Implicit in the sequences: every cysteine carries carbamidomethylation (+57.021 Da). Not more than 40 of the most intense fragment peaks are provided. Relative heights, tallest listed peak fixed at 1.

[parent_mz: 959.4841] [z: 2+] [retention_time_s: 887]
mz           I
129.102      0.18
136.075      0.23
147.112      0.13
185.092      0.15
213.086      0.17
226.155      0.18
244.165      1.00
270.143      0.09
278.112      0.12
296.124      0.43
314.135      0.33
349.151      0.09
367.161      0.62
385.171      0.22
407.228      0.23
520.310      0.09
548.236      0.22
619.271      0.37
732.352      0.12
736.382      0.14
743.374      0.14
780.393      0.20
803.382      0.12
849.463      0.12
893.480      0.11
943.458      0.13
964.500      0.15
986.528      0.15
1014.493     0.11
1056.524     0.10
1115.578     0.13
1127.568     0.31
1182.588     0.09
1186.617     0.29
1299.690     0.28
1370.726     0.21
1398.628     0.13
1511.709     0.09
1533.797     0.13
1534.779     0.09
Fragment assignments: 147.112 (y1); 244.165 (y2); 407.228 (y3); 520.310 (y4); 736.382 (y6); 849.463 (y7); 986.528 (y8); 1115.578 (y9); 1186.617 (y10); 1299.690 (y11); 1370.726 (y12); 1533.797 (y13); 213.086 (b2); 314.135 (b3); 385.171 (b4); 548.236 (b5); 619.271 (b6); 732.352 (b7); 803.382 (b8); 1182.588 (b11); 1398.628 (b13); 1511.709 (b14); 129.102 (y1-H2O); 226.155 (y2-H2O); 296.124 (b3-H2O); 367.161 (b4-H2O); 185.092 (a2); 270.143 (internal-PTA); 136.075 (immonium Y)
ID: DPTAYALAEHLSELYPK [near certain]
Mods: none
Chemical formula: C88H132N20O28
Calculated monoisotopic mass: 1916.9520 Da
Precursor error: +0.9 ppm
Bond coverage: 14 of 16
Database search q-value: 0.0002
Observed mass: 1916.954 Da

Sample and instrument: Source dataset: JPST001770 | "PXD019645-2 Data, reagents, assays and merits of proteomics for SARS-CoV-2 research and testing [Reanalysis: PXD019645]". The peptides come from proteins digested with trypsin. MS/MS acquired on Orbitrap Fusion Lumos.